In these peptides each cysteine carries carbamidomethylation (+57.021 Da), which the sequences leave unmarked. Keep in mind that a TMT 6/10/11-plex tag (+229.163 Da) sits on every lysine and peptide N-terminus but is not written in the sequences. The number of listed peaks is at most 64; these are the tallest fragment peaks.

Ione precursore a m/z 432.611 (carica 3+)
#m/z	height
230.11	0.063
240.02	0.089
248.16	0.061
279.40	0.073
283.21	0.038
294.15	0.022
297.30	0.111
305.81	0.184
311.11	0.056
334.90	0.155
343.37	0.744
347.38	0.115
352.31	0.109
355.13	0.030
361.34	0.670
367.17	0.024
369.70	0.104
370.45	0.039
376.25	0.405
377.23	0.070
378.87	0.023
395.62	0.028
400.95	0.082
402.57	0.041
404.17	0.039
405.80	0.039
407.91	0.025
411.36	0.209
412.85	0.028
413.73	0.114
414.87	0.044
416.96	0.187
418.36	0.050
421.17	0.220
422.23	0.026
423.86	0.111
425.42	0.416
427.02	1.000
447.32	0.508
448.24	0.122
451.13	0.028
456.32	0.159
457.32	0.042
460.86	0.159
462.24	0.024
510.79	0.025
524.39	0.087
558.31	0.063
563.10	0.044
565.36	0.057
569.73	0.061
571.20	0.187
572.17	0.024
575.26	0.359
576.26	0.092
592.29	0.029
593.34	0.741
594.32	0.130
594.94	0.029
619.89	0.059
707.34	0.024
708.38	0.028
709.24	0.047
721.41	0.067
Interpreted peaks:
| m/z | ion |
|---|---|
| 297.30 | b3++ |
| 343.37 | b1 |
| 352.31 | y4++ or b4-H2O++ |
| 361.34 | b4++ |
| 376.25 | y1 |
| 377.23 | y1 13C |
| 421.17 | y5++ |
| 425.42 | b5++ |
| 447.32 | y2 |
| 448.24 | y2 13C |
| 456.32 | b2 |
| 457.32 | b2 13C |
| 460.86 | b6++ |
| 558.31 | y3-NH3 |
| 565.36 | a3 |
| 575.26 | y3 |
| 576.26 | y3 13C |
| 593.34 | b3 |
| 594.32 | b3 13C |
| 721.41 | b4 |
Peptide call: LLHQQAK 0.99
Elemental formula: C53[13C]8H104N14[15N]2O14
Calculated mass: 1294.8127 Da
Intensity explained: 58%
Bond coverage: 6 of 6
Protein: Lactotransferrin (LTF, P02788)
Location: 632-638
Taxon: Homo sapiens
Peptide ends: one end was not made by the enzyme

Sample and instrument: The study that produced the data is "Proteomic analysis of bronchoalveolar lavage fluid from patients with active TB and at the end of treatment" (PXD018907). The sample is from Homo sapiens. BALF supernatant filtered, concentrated, albumin/IgG depleted, acetone precipitated, FASP trypsin digestion, TMT 10-plex labelling, pooled, C18 StageTip high-pH fractionation (10 fractions); nanoLC C18, Orbitrap Fusion Lumos, positive DDA SPS-MS3. Experimental condition: material: bronchoalveolar lavage fluid supernatant; mixed groups: active TB pretreatment and end of treatment in one TMT set; extract: albumin and IgG depleted, C18 StageTip fractionated peptides; fraction: fraction 7. Digested with trypsin. The measurements used Orbitrap Fusion Lumos as the mass spectrometer and CID for fragmentation. Low-resolution MS/MS; allow 0.5 m/z on fragment masses.